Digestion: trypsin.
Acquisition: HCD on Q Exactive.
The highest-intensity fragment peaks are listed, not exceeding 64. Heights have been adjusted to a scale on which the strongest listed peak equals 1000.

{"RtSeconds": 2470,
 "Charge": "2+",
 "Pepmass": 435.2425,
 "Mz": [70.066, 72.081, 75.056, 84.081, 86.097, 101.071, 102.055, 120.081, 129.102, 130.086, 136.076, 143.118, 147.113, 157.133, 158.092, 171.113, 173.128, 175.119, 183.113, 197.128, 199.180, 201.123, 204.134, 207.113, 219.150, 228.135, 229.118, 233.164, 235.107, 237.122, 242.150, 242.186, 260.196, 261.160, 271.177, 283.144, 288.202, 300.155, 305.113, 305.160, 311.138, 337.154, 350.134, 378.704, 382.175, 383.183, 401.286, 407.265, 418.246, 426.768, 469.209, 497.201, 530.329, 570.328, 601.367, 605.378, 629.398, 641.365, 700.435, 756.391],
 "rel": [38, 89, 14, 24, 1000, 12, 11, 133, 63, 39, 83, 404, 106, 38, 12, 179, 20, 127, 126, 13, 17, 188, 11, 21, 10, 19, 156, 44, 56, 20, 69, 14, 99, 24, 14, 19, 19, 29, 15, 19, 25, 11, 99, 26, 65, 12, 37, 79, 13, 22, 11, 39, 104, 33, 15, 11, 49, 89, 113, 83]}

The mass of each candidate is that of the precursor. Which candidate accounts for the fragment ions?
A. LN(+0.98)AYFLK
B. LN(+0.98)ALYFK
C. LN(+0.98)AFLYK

A, i.e. LN(+0.98)AYFLK.

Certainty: 99%
Interpreted peaks: imm(K-NH3) 84.081; imm(L/I) 86.097; imm(F) 120.081; y1-H2O+ 129.102; y1-NH3+ 130.086; imm(Y) 136.076; y1+ 147.113; a2+ 201.123; AY-CO internal 207.113; b2+ 229.118; FL-CO internal 233.164; AY internal 235.107; y2-H2O+ 242.186; y2+ 260.196; FL internal 261.160; YF-CO internal 283.144; b3+ 300.155; YF internal 311.138; N(+0.98)AY internal 350.134; y6++ 378.704; AYF internal 382.175; y3+ 407.265; N(+0.98)AYF internal 497.201; y4+ 570.328; y5+ 641.365; y6+ 756.391